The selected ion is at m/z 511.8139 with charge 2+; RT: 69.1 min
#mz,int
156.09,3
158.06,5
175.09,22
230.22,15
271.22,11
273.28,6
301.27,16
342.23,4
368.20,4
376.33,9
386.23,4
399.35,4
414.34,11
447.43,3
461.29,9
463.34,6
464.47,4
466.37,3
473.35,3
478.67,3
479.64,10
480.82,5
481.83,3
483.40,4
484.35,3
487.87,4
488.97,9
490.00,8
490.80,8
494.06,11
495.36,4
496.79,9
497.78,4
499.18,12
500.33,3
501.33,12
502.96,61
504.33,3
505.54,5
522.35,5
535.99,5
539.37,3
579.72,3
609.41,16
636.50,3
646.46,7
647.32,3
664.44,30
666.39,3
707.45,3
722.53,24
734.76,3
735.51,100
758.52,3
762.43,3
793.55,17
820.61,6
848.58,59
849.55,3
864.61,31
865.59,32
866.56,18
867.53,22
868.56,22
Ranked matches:
- (tmt)-ALSYALR: almost certain
Formula: C44[13C]4H80N11[15N]O12; Share of listed intensity explained: 56%; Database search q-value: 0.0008; Protein's organism: Homo sapiens; Precursor neutral mass: 1021.613 Da; Residues the ladder does not order: none
Matched peaks: {"158.06": "y1-NH3+", "175.09": "y1+", "271.22": "y2-NH3+", "273.28": "a1+", "301.27": "b1+", "342.23": "y3-NH3+", "414.34": "b2+", "473.35": "a3+", "483.40": "b3-H2O+", "501.33": "b3+", "502.96": "prec-H2O++", "504.33": "y4-H2O+", "522.35": "y4+", "609.41": "y5+", "636.50": "a4+", "646.46": "b4-H2O+", "647.32": "b4-H2O+ isotope", "664.44": "b4+", "707.45": "a5+", "722.53": "y6+", "735.51": "b5+", "820.61": "a6+", "848.58": "b6+", "849.55": "b6+ isotope"}

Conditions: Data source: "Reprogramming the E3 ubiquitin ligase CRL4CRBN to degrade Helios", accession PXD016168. Species sampled: Homo sapiens. Conditions of this sample: run type: fraction series; strain: Jurkat; material: cells; health: T-cell acute lymphoblastic leukemia cell line; time: 4 hours; tmt channels: vehicle (DMSO) x3, ALV1 1 µM, ALV2 1 µM; fraction: 13. Cleaved with trypsin. Fragmentation: CID; instrument: Orbitrap Fusion Lumos. The fragment scans are low resolution (about ±0.5 m/z).